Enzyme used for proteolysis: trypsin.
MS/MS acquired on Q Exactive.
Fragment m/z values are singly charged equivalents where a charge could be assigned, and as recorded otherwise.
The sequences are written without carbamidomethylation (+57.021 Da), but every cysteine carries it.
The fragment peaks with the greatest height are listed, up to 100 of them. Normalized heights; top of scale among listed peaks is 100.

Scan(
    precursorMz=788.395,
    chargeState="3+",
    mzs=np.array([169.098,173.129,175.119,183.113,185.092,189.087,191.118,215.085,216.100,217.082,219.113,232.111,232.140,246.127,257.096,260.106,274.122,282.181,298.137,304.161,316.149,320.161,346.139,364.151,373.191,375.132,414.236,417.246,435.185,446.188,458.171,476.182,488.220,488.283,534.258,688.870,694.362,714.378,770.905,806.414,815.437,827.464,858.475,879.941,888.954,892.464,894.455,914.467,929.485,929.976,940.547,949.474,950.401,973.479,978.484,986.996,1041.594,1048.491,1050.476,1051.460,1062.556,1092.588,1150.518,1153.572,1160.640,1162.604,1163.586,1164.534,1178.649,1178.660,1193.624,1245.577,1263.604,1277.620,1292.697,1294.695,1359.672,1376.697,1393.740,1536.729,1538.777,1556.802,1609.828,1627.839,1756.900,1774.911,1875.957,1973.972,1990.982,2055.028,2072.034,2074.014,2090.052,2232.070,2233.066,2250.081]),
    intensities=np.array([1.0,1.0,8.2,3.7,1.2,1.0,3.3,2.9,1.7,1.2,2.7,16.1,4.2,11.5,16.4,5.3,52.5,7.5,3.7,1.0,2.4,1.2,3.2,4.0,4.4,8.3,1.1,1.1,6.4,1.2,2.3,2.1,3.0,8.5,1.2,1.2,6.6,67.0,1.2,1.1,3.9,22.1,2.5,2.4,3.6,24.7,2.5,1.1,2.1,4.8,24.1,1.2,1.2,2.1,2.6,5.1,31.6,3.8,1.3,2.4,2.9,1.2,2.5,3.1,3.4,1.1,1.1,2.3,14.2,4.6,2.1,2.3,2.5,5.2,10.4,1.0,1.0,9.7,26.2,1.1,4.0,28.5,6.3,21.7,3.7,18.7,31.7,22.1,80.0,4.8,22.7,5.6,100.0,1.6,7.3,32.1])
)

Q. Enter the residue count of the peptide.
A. Peptide length = 20 residues.

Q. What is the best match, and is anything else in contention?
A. ICVDTFAYTNHTLLPEALER [99%]

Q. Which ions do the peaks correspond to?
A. y1 175.119, y2 304.161, y3 417.246, y4 488.283, y6 714.378, y7 827.464, y7 2+ 414.236, y8 940.547, y9 1041.594, y10 1178.649, y11 1292.697, y12 1393.740, y13 1556.802, y14 1627.839, y15 1774.911, y16 1875.957, y17 1990.982, y18 2090.052, y19 2250.081, b2 274.122, b3 373.191, b4 488.220, b13 1536.729, y10-H2O 1160.640, y12-NH3 2+ 688.870, y13-H2O 1538.777, y14-H2O 1609.828, y15-H2O 1756.900, y16-H2O 2+ 929.485, y16-NH3 2+ 929.976, y17-NH3 1973.972, y17-H2O 2+ 986.996, y18-H2O 2072.034, y19-H2O 2232.070, y19-NH3 2233.066, a2 246.127, int(DT-CO) 189.087, int(FA-CO) 191.118, int(TN) 216.100, int(DT) 217.082, int(FA) 219.113, int(CV-CO) 232.111, int(CV) 260.106, int(PEA) 298.137, int(VDT) 316.149, int(TFA) 320.161, int(DTF-H2O) 346.139, int(DTF) 364.151, int(CVD) 375.132, int(DTFA) 435.185, int(CVDT) 476.182

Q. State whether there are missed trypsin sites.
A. None present.

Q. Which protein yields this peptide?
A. Alpha-1,4 glucan phosphorylase (NEMVEDRAFT_v1g246875, A7SR65), residues 372 to 391.

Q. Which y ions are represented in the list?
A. y1, y2, y3, y4, y6, y7, y8, y9, y10, y11, y12, y13, y14, y15, y16, y17, y18 and y19.

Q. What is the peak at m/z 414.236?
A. m/z 414.236 corresponds to y7 2+, i.e. the last 7 residues (LPEALER), charge 2+.